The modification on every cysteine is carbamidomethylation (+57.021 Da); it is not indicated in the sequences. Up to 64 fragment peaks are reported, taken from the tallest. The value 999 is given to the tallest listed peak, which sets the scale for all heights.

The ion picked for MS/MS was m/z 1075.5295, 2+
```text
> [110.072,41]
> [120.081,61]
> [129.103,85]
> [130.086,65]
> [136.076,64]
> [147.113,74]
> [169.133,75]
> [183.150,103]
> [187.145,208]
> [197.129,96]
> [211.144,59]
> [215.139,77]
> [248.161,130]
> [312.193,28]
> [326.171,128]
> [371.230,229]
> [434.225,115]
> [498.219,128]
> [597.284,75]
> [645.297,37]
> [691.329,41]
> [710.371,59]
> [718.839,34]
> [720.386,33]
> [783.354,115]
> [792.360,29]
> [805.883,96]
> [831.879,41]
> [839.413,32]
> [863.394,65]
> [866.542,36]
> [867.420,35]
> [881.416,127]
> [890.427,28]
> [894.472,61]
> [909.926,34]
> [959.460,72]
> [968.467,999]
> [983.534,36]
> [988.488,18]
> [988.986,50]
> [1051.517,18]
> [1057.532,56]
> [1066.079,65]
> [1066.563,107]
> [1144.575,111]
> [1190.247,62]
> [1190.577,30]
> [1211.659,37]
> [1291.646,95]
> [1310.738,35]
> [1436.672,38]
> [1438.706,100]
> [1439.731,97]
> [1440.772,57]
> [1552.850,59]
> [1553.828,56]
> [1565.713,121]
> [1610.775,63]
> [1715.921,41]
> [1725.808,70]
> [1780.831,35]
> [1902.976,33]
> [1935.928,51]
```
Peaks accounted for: 371.230 y4+ | 894.472 y8+ | 1057.532 y9+ +Y | 1144.575 y10+ +S | 1291.646 y11+ +F | 1438.706 y12+ +F | 1610.775 y14+ +GD | 805.883 y14++ | 1725.808 y15+ +D | 863.394 y15++ | 1935.928 y17+ +PI | 968.467 y17++ | 215.139 b2+ +TI | 312.193 b3+ +P | 890.427 b15++ | 988.488 b17++ +PV | 959.460 y17-H2O++ | 197.129 b2-H2O+ | 881.416 b15-H2O++ | 187.145 a2+ | 183.150 int(IP-CO) | 211.144 int(IP) | 326.171 int(PID) | 498.219 int(PIDGD) | 110.072 Imm-H | 120.081 Imm-F | 136.076 Imm-Y
Interpretation: TIPIDGDFFSYTRHEPVGV
Match probability: 99%
Lower-ranked matches: none close
Monoisotopic mass: 2149.0480 Da; Residues whose order the peaks leave open: T1-I2, G6-D7, T12-E15, P16-V17, G18-V19

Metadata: Biological source: Homo sapiens. Sample details: method: Q Exactive, LC-MS/MS. The method of fragmentation was HCD.